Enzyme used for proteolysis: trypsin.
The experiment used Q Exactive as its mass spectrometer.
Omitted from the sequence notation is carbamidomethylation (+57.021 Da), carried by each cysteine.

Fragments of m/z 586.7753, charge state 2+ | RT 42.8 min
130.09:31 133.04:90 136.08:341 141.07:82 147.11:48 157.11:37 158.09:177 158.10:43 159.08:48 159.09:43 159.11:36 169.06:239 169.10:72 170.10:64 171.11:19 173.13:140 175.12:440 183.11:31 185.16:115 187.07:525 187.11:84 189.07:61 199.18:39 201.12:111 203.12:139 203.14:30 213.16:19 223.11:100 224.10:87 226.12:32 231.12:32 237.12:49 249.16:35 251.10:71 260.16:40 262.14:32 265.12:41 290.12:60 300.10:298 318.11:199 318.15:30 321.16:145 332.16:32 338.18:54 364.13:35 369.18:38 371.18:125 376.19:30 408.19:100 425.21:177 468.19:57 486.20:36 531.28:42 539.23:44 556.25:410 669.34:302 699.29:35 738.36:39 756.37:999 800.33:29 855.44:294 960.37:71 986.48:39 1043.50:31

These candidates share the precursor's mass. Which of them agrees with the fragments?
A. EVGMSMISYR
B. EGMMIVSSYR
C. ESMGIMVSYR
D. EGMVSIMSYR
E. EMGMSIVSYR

EGMVSIMSYR, listed as D.

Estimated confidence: high, 99%
What each peak is: immonium Y (136.08), y1-18 (157.11), y1-17 (158.09), a2 (159.08), int(VS-28) (159.11), b2-18 (169.06), int(VS-18) (169.10), int(SI-28) (173.13), y1 (175.12), int(SI-18) (183.11), b2 (187.07), int(VS) (187.11), int(GM) (189.07), int(SI) (201.12), int(MV-28) (203.12), int(SY-28) (223.11), int(MV) (231.12), int(SY) (251.10), a3 (290.12), b3-18 (300.10), b3 (318.11), int(MVS) (318.15), y2-17 (321.16), int(SIM) (332.16), y2 (338.18), y3-17 (408.19), y3 (425.21), b5-18 (486.20), y4-17 (539.23), y4 (556.25), y5 (669.34), y6-18 (738.36), y6 (756.37), y7 (855.44), y8 (986.48), y9 (1043.50)